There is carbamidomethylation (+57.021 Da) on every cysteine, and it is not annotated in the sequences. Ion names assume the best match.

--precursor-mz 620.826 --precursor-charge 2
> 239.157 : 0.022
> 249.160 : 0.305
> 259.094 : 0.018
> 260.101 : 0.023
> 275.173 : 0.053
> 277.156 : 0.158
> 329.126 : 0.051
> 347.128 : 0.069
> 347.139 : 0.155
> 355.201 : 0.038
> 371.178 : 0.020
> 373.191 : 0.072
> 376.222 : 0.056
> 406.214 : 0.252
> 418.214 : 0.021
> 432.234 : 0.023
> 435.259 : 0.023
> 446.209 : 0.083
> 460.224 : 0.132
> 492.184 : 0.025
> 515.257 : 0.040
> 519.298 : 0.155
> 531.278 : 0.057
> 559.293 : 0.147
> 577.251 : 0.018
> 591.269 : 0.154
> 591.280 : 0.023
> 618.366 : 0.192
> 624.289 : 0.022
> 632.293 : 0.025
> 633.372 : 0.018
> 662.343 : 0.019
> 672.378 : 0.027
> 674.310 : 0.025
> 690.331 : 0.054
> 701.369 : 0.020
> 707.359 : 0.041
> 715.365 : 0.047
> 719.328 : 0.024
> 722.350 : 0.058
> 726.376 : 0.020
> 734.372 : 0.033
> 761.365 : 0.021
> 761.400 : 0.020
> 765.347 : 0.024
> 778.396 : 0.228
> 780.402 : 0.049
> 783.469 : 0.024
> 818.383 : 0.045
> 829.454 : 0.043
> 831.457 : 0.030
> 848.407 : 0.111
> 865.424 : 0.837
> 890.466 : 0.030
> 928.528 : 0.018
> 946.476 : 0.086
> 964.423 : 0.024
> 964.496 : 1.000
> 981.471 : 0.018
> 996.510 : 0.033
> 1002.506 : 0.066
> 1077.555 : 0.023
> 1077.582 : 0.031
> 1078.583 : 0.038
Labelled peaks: 249.160 (a2), 275.173 (y2), 277.156 (b2), 329.126 (VSC-H2O internal), 347.139 (VSC internal), 373.191 (CVI internal), 376.222 (b3), 406.214 (y3), 446.209 (VSCV internal), 460.224 (IVSC internal), 519.298 (y4), 618.366 (y5), 722.350 (b6), 761.365 (y6-NH3), 778.396 (y6), 848.407 (y7-NH3), 865.424 (y7), 946.476 (y8-H2O), 964.496 (y8), 1077.582 (y9), 1078.583 (y9 M+1)
Peptide call: YIVSCVIMQK
Confidence: 99%
Competing matches: nothing close
PTMs: only the fixed ones
Cleavages seen: 8 of 9
Neutral mass: 1239.637 Da
Stretches of unproven order: Q9-K10

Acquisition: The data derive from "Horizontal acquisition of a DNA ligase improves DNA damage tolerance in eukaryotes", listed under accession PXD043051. The sample analysed here came from Adineta vaga. Conditions of this sample: material: whole animal soluble protein extract. Enzyme: trypsin. Instrument of acquisition: timsTOF Pro.